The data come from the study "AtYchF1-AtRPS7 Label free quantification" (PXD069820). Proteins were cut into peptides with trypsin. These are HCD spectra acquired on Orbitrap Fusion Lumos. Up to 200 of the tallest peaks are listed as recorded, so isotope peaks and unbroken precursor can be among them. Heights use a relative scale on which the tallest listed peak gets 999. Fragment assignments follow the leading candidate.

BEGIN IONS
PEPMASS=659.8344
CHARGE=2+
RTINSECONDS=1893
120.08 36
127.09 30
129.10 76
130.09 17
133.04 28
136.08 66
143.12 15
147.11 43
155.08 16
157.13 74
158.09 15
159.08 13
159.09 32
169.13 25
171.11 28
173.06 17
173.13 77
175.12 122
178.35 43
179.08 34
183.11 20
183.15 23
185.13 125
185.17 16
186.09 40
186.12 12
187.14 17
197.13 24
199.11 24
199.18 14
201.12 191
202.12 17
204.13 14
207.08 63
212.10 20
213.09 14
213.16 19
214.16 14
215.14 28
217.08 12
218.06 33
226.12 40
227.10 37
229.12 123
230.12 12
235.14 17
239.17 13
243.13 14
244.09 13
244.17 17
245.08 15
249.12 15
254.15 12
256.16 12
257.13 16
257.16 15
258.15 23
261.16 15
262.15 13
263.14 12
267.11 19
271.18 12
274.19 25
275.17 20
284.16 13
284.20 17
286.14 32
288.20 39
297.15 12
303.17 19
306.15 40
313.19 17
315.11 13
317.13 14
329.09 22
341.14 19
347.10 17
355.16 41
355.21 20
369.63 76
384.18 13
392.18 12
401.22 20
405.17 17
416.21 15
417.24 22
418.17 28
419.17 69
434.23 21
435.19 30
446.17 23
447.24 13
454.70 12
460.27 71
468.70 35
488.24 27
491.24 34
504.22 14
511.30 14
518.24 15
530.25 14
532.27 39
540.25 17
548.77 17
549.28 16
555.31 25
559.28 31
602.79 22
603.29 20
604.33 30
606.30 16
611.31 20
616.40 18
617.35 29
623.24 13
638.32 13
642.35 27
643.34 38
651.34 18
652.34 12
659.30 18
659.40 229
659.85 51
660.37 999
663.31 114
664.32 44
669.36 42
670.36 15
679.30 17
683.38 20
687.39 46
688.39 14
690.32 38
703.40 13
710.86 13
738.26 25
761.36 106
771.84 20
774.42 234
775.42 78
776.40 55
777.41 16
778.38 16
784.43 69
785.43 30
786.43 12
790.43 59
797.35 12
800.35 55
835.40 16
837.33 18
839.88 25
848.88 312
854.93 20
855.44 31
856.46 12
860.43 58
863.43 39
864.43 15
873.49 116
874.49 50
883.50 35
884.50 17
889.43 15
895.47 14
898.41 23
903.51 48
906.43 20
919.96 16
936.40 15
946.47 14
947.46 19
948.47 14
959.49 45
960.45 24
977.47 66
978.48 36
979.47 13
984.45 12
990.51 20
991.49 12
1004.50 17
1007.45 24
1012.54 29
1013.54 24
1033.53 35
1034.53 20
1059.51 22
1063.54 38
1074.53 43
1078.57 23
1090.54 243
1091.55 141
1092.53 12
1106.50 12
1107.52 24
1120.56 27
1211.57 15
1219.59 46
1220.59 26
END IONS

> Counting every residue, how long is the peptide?
11 residues.

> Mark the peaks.
1090.54 is y9+, 774.42 is y6+, 201.12 is a2+, 1091.55 is y9+ M+1, 229.12 is b2+, 175.12 is y1+, 873.49 is y7+, 775.42 is y6+ M+1, 460.27 is y3+, 874.49 is y7+ M+1, 687.39 is y5+, 1219.59 is y10+, 1033.53 is y8+, 159.09 is imm W, 286.14 is b3+, 418.17 is a4+, 133.04 is imm C(cam), 1220.59 is y10+ M+1, 274.19 is y2+, 258.15 is a3+, 446.17 is b4+, 329.09 is EGC(+57.02)-H2O internal, 1034.53 is y8+ M+1, 347.10 is EGC(+57.02) internal, 202.12 is a2+ M+1, 257.16 is y2-NH3+, 158.09 is y1-NH3+, 688.39 is y5+ M+1, 317.13 is GC(+57.02)V internal, 856.46 is y7-NH3+

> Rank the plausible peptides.
VEGC(+57.02)VSQVWVR
Assignment confidence: 99%
Other candidates: none in contention
Probably mixed in: ALVPGC(+57.02)GGGHDVVAMASPER, 3+, precursor 660.65. Ions: 185.13 is b2+, 284.20 is b3+, 401.22 is y3+, 488.24 is y4+, 559.28 is y5+, 690.32 is y6+, 761.36 is y7+, 860.43 is y8+, 906.43 is b10+, 959.49 is y9+, 1074.53 is y10+